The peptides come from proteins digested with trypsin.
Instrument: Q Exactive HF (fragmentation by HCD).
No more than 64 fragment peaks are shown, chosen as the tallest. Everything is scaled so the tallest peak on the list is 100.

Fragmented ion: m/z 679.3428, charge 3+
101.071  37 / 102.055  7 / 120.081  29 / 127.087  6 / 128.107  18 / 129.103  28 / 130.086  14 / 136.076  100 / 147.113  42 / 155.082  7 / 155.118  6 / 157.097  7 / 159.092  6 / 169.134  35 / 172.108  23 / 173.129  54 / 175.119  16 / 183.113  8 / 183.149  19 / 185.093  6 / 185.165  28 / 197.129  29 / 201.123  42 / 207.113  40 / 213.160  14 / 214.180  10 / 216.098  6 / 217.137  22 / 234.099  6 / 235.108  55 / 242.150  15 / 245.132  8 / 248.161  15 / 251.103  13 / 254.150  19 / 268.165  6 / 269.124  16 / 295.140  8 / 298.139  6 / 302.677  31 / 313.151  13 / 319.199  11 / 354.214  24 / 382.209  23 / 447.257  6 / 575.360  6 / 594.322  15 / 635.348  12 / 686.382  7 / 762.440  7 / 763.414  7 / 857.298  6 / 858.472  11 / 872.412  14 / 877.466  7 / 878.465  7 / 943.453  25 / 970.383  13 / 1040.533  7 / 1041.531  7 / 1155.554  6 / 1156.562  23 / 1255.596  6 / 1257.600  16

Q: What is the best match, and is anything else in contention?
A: GGPGLGTIQPSQADYFQATK - 0.99

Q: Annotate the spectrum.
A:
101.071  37 Imm-Q / 102.055  7 none / 120.081  29 Imm-F / 127.087  6 none / 128.107  18 none / 129.103  28 y1-H2O / 130.086  14 y1-NH3 / 136.076  100 Imm-Y / 147.113  42 y1 / 155.082  7 none / 155.118  6 none / 157.097  7 none / 159.092  6 none / 169.134  35 none / 172.108  23 none / 173.129  54 none / 175.119  16 none / 183.113  8 none / 183.149  19 none / 185.093  6 none / 185.165  28 none / 197.129  29 none / 201.123  42 none / 207.113  40 none / 213.160  14 none / 214.180  10 none / 216.098  6 none / 217.137  22 none / 234.099  6 none / 235.108  55 none / 242.150  15 none / 245.132  8 none / 248.161  15 y2 / 251.103  13 none / 254.150  19 none / 268.165  6 PGL internal / 269.124  16 b4 / 295.140  8 QPS-H2O internal / 298.139  6 none / 302.677  31 none / 313.151  13 QPS internal / 319.199  11 y3 / 354.214  24 a5 / 382.209  23 b5 / 447.257  6 y4 / 575.360  6 none / 594.322  15 y5 / 635.348  12 b8-H2O / 686.382  7 none / 762.440  7 none / 763.414  7 b9-H2O / 857.298  6 none / 858.472  11 none / 872.412  14 y7 / 877.466  7 none / 878.465  7 b10 / 943.453  25 y8 / 970.383  13 none / 1040.533  7 none / 1041.531  7 none / 1155.554  6 none / 1156.562  23 none / 1255.596  6 y11 / 1257.600  16 none

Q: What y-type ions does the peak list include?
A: y1, y2, y3, y4, y5, y7, y8 and y11.

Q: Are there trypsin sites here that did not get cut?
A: Zero.